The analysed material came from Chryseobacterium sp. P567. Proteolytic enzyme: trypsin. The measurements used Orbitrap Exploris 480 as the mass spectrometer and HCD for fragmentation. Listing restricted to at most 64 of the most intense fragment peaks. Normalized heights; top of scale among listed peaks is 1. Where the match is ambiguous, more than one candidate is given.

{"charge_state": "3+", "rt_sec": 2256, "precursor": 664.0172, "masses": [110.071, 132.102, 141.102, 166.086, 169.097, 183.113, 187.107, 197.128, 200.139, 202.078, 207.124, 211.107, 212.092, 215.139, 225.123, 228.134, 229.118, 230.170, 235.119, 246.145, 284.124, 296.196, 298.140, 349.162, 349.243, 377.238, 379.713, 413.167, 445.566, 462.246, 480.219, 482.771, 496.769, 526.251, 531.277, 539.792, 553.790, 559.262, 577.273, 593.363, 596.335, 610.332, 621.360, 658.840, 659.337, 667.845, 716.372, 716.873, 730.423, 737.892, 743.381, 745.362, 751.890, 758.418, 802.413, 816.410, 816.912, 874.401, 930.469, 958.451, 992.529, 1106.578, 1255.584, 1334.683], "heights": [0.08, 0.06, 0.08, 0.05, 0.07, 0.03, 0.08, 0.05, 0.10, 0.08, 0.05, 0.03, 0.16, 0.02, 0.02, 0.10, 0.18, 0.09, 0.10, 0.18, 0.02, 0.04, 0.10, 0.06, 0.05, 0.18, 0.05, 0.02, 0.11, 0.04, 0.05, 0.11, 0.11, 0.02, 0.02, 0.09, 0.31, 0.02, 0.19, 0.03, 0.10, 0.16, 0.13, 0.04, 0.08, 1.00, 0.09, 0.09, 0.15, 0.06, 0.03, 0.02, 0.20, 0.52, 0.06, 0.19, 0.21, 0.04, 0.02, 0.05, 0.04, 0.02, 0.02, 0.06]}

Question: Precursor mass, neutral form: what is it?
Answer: The expression (m/z − 1.00728) × 3 evaluates to 1989.030 Da.

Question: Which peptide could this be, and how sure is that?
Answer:
  (tmt)-FPFHPHNIDPAEINI, probability 99%

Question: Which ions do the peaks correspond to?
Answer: 110.071: immonium H; 132.102: y1; 141.102: internal PA-CO; 169.097: internal PA; 207.124: internal HP-CO; 228.134: y2-H2O; 229.118: y2-NH3; 230.170: intact tag; 235.119: internal HP; 246.145: y2; 284.124: internal DPA; 298.140: internal PAE; 349.162: internal PHN; 349.243: a1; 377.238: b1; 379.713: b4(2+); 413.167: internal DPAE; 462.246: internal PHNI; 480.219: internal HNID; 496.769: b6(2+); 553.790: b7(2+); 577.273: internal PHNID; 593.363: a3; 610.332: b8(2+); 621.360: b3; 658.840: b9-H2O(2+); 659.337: b9-NH3(2+); 667.845: b9(2+); 716.372: b10(2+); 716.873: b10(2+) isotope; 730.423: a4; 743.381: b11-NH3(2+); 751.890: b11(2+); 758.418: b4; 816.410: b12(2+); 816.912: b12(2+) isotope; 992.529: b6; 1106.578: b7; 1334.683: b9

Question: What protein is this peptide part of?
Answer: Thioesterase (EU348_18745, A0A411DS00, Chryseobacterium indologenes), residues 150 to 164.